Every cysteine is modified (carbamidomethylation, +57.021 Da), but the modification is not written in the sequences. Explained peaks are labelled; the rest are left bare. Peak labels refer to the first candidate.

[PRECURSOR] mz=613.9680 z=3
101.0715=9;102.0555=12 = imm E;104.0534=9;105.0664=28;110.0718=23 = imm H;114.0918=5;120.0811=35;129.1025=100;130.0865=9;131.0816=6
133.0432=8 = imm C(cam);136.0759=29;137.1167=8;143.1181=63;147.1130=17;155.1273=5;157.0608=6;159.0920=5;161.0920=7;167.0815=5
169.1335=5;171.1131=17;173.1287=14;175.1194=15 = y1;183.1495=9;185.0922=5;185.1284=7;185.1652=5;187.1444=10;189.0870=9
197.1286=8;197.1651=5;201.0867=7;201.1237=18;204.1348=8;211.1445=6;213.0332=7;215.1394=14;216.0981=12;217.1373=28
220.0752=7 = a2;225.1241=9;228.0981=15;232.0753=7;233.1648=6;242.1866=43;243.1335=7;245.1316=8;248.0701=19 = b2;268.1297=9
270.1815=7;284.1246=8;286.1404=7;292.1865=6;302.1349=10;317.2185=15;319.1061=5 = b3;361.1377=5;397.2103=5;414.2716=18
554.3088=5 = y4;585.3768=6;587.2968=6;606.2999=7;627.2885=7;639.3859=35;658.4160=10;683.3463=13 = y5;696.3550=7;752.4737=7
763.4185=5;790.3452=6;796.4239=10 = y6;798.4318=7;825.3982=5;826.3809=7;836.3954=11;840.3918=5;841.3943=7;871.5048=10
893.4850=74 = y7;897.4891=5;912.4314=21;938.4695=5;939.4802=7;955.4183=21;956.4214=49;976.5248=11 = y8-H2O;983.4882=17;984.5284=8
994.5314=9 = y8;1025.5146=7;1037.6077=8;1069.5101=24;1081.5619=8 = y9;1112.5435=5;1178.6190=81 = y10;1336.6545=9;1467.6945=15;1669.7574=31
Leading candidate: SCAETLPSTPIEELHR
Certainty: firm
Mods: only the fixed ones | Elemental formula: C77H126N22O28S | Calculated mass: 1838.8833 Da | Mass error: -0.6 ppm | Explained intensity: 21% | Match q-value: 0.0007 | Observed mass: 1838.882 Da

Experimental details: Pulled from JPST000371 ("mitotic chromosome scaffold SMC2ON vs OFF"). The sample analysed here came from Gallus gallus. The sample: material: mitotic chromosome scaffold; silac mix: SMC2 on versus SMC2 off. The enzyme used for digestion was trypsin. Acquisition was done on LTQ Orbitrap Velos.